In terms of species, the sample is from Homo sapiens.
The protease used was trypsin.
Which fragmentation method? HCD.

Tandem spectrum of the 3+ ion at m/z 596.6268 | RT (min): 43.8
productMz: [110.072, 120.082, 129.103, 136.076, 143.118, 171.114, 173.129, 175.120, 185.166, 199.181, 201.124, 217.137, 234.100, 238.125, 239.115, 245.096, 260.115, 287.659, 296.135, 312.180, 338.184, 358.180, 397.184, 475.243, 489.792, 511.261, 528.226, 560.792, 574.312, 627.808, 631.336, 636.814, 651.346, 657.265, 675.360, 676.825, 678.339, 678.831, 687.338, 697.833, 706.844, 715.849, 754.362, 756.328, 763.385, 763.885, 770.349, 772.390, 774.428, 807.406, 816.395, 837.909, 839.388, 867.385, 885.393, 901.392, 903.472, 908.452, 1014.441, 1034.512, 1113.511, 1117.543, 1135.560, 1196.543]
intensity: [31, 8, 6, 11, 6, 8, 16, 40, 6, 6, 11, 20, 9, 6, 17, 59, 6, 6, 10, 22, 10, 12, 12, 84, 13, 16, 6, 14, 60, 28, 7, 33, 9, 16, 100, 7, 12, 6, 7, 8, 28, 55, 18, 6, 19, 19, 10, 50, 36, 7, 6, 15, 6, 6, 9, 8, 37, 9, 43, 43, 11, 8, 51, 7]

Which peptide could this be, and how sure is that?
[+42.0106]-AMLGTHTMEVTVYHR (99%)

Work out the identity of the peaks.
675.360  y5
475.243  y3
574.312  y4
245.096  b2
715.849  y12 2+
1135.560  y9
772.390  y13 2+
1034.512  y8
1014.441  b9
175.120  y1
903.472  y7
774.428  y6
636.814  y10 2+
110.072  imm. H
706.844  y12-H2O 2+
627.808  y10-H2O 2+
312.180  y2
763.885  y13-H2O 2+ isotope
763.385  y13-H2O 2+
754.362  b7
239.115  int(TH)
173.129  int(VT-CO)
837.909  y14 2+
397.184  int(GTHT)
678.339  y11-H2O 2+
358.180  b3
201.124  int(VT)
1113.511  b10
136.076  imm. Y
338.184  y5 2+
296.135  int(GTH)
885.393  b8
171.114  int(LG)
1117.543  y9-H2O
1196.543  b11-H2O
687.338  y11 2+
287.659  y4 2+
867.385  b8-H2O
238.125  y3 2+
143.118  int(LG-CO)

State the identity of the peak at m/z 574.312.
m/z 574.312 is due to y4, that is, the last 4 residues (VYHR), charge 1+.

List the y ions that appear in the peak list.
y1, y2, y3, y4, y5, y6, y7, y8, y9, y10, y11, y12, y13 and y14.